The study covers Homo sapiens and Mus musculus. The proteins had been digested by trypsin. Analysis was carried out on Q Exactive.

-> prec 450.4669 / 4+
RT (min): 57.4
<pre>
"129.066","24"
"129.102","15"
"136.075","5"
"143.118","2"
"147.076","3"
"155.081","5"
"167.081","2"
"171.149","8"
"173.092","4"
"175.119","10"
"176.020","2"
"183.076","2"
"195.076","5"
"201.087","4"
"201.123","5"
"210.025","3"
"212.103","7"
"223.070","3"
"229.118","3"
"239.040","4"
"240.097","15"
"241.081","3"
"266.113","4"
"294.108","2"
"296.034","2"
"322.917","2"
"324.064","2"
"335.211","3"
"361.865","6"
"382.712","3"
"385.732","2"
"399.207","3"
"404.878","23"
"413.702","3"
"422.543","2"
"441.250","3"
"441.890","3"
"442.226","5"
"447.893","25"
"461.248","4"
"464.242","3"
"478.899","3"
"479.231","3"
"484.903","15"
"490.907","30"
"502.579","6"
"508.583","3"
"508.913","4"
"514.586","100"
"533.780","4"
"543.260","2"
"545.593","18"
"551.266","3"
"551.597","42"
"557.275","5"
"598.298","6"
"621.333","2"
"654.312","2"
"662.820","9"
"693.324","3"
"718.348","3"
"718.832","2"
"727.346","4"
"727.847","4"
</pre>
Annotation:
y1 +R	175.119
y4 +AQS	461.248
y6(2+) +FR	382.712
y7(2+) +Y	464.242
y8(3+) +R	361.865
y9(3+) +E	404.878
y10(3+) +E	447.893
y11(3+) +E	490.907
y12(3+) +A	514.586
y13(3+) +Q	557.275
y8-17(2+)	533.780
y9-17(2+)	598.298
y10-17(2+)	662.820
y11-17(2+)	727.346
b2-18	240.097
b2-17	241.081
AE-28 internal	173.092
AE-18 internal	183.076
AE internal	201.087
Imm-Y	136.075
y11-17(2+) iso1	727.847
Proposed sequence: EQAEEERYFRAQSR (confidence 0.99)
Mods: none | Monoisotopic mass: 1797.8394 Da | Intensity explained: 53% | Backbone bonds with an ion: 10 of 13 | Taxon: Homo sapiens | Neutral mass: 1797.838 Da